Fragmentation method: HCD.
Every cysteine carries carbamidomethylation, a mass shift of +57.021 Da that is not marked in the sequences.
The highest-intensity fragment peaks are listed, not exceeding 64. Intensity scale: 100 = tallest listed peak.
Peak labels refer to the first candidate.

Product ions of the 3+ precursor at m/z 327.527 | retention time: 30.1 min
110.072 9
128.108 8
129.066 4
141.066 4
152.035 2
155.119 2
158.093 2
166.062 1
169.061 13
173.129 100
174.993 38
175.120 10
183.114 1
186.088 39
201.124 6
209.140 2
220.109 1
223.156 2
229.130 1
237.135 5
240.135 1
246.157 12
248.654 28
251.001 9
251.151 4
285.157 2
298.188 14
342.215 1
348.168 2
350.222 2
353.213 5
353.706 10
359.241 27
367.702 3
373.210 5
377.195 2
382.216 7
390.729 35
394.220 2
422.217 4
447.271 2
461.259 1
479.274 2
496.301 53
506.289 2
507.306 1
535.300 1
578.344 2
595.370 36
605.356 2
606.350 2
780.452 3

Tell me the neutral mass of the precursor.
Applying (m/z − 1.00728) × 3 yields 979.559 Da.

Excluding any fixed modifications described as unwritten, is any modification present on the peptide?
No, there is none to report.

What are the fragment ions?
a2 = 173.13, y4 = 496.30, internal GQ = 186.09, y5 = 595.37, y7^2+ = 390.73, y4^2+ = 248.65, y3 = 359.24, y5^2+ = 298.19, y2 = 246.16, y1 = 175.12, y6-NH3^2+ = 353.71, H immonium = 110.07, y7-NH3^2+ = 382.22, b2 = 201.12, internal VH = 237.14, internal HL = 251.15, internal GQVH = 422.22, y7 = 780.45, y1-NH3 = 158.09, internal GQV = 285.16, y8^2+ = 447.27, y4-NH3 = 479.27, internal HL-CO = 223.16, internal VH-CO = 209.14, y5-NH3 = 578.34, internal VHL = 350.22, y3-NH3 = 342.22, b3-H2O = 240.14, b2-H2O = 183.11, y2-NH3 = 229.13

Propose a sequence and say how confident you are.
SIGQVHLAR
How sure: 99%
Could also be: none

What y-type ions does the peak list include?
y1, y2, y3, y4, y5, y7 and y8.

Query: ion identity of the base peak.
m/z 173.129 is identified as a2, representing the first 2 residues (SI), charge 1+, minus CO.

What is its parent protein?
Atypical kinase COQ8A, mitochondrial (COQ8A, Q8NI60), residues 340 to 348.

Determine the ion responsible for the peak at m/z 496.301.
What appears at m/z 496.301 is y4, namely the last 4 residues (HLAR), charge 1+.